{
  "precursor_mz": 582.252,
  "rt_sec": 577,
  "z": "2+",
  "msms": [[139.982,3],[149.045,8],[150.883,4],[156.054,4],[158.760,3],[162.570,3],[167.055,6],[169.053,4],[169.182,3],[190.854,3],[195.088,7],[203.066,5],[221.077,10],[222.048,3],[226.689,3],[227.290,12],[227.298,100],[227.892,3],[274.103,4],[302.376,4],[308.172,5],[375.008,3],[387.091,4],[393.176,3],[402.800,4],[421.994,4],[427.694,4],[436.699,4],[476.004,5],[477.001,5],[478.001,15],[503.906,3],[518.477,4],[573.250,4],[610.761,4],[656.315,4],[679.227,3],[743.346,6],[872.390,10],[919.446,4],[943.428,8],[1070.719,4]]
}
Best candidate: GHIYQGSEADS
Confidence: 99%
PTMs: none | Chemical formula: C48H70N14O20 | Bond coverage: 6 of 10 | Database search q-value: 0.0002 | Source protein: Complement C1q subcomponent subunit A (C1QA, P02745) | Species: Homo sapiens | Peptide ends: one end was not made by the enzyme | Order not fixed by the main ion series: G1-H2, Y4-G6, D10-S11
Peaks accounted for: {"195.088": "b2", "203.066": "y2-H2O", "221.077": "y2", "274.103": "y3-H2O", "308.172": "b3", "427.694": "b8-H2O^2+", "436.699": "b8^2+", "573.250": "p-H2O^2+", "656.315": "b6", "743.346": "b7", "872.390": "b8", "943.428": "b9"}

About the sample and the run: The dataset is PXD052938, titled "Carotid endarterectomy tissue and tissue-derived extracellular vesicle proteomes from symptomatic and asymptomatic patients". The biological material was derived from Homo sapiens. The proteins had been digested by trypsin. Instrument: Orbitrap Exploris 480, HCD.